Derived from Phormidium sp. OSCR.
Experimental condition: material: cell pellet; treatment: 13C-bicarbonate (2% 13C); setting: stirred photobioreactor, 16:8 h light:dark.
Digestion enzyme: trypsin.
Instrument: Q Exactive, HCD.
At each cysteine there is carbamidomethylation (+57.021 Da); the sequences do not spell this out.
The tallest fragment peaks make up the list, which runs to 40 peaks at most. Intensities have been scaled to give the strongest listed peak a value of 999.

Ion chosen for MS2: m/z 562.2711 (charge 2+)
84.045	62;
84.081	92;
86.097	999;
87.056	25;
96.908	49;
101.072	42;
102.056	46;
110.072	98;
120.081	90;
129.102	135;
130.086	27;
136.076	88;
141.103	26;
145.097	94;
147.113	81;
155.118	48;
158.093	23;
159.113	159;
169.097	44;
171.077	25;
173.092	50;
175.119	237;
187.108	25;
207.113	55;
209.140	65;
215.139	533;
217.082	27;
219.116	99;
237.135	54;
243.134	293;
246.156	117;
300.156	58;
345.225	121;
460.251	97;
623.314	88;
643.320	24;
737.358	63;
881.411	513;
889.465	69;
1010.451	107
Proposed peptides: {"IEGSNYDVAR": "99%"}
Mods: none
Formula: C47H74N14O18
Mass error: -2.6 ppm
Share of listed intensity explained: 70%
Backbone bonds with an ion: 9 of 9
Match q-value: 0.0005
Peptide ends: one end was not made by the enzyme
Residues the ladder does not order: none
Assignments:
- y1, 175.119
- y2, 246.156
- y3, 345.225
- y4, 460.251
- y5, 623.314
- y6, 737.358
- y8, 881.411
- y9, 1010.451
- b2, 243.134
- b3, 300.156
- y1-NH3, 158.093
- a2, 215.139
- immonium E-H2O, 84.045
- immonium L/I, 86.097
- immonium N, 87.056
- immonium E, 102.056
- immonium Y, 136.076